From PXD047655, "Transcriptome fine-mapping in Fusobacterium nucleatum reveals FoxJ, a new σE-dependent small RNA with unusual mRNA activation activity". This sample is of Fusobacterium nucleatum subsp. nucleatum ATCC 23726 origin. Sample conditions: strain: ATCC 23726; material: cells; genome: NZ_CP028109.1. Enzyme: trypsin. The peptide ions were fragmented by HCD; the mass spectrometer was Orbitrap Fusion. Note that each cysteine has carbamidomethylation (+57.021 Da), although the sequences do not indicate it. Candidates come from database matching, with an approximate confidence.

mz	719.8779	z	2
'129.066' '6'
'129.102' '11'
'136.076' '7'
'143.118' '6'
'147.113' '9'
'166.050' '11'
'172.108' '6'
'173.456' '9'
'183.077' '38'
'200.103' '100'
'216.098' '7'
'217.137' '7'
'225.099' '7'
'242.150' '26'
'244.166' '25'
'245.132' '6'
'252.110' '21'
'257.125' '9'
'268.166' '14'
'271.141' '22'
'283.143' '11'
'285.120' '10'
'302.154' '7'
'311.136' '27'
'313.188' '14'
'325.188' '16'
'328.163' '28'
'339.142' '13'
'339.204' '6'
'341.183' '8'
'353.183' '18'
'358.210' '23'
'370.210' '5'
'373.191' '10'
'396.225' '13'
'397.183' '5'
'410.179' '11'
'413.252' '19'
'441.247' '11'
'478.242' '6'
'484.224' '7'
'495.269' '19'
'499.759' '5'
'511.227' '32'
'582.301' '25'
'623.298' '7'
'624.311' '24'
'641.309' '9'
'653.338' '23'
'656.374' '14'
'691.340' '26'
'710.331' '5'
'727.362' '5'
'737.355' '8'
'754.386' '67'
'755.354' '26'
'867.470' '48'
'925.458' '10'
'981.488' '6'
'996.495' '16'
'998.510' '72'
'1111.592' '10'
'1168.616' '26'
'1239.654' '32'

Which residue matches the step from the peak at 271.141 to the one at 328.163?
Gap of 57.022 observed, consistent with residue mass 57.021 for glycine (G).

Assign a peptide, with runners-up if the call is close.
AQAGIMITASHNPK
Posterior probability: 99%

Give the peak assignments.
129.066,internal-AG
129.102,y1-H2O
147.113,y1
172.108,a2
183.077,b2-NH3
200.103,b2
217.137,internal-IM-CO
225.099,internal-SH
242.150,internal-AGI
244.166,y2
245.132,internal-IM
252.110,internal-HN
257.125,internal-QAG
271.141,b3
302.154,internal-GIM
311.136,b4-NH3
328.163,b4
339.142,internal-SHN
341.183,y3-NH3
358.210,y3
370.210,internal-QAGI
373.191,internal-AGIM
397.183,internal-TASH
410.179,internal-ASHN
413.252,a5
441.247,b5
478.242,y4-NH3
495.269,y4
499.759,y9++
582.301,y5
653.338,y6
737.355,y7-NH3
754.386,y7
867.470,y8
981.488,y9-NH3
998.510,y9
1111.592,y10
1168.616,y11
1239.654,y12

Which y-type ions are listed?
y1, y2, y3, y4, y5, y6, y7, y8, y9, y10, y11 and y12.

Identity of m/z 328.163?
It is b4 at m/z 328.163: the first 4 residues (AQAG), charge 1+.

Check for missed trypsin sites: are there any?
Missed cleavages: none.

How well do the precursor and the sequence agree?
The mass error is +1.0 ppm, as the calculated m/z is 719.8772.